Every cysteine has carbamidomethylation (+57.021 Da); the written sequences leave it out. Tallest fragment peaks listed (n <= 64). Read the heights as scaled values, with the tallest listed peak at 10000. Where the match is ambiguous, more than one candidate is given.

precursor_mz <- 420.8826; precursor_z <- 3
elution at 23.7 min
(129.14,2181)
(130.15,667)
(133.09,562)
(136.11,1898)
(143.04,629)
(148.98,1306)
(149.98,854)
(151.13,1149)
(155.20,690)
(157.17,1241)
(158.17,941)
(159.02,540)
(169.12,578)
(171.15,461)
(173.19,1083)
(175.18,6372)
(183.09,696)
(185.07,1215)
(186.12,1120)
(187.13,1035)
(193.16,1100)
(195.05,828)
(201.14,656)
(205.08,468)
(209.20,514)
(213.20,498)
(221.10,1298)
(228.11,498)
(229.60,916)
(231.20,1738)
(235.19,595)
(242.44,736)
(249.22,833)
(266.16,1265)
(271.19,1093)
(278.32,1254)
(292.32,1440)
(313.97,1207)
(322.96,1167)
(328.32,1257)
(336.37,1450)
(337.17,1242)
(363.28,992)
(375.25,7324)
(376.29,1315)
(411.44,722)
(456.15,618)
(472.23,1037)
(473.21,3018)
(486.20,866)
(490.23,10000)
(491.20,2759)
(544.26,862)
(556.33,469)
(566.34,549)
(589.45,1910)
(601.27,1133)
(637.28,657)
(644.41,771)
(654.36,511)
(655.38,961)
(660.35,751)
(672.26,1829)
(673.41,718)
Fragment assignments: 175.18 [y1], 375.25 [y3], 490.23 [y4], 589.45 [y5], 660.35 [y6], 266.16 [b2], 486.20 [b4], 601.27 [b5], 672.26 [b6], 544.26 [b10++], 271.19 [y2-NH3], 472.23 [y4-H2O], 473.21 [y4-NH3], 292.32 [b5-H2O++], 136.11 [Y immonium], 376.29 [y3 isotope], 491.20 [y4 isotope], 673.41 [b6 isotope]
Ranked matches:
1) KHGYDAVDSIR (0.99)
Mods: none | Calculated mass: 1259.6258 Da | Mass error: +0.1 ppm | Share of listed intensity explained: 52% | Measured neutral mass: 1259.626 Da | Stretches of unproven order: K1-H2, G3-Y4, S9-I10

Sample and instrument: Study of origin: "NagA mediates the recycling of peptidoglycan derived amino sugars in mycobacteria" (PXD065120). Taxonomy: Mycolicibacterium smegmatis. Experimental condition: material: whole cells; medium: Middlebrook 7H9; time: mid-exponential phase (OD600 0.8); genotype: wild type. The enzyme used for digestion was trypsin. Recorded on Orbitrap Fusion. MS2 resolution: low (0.5 m/z tolerance).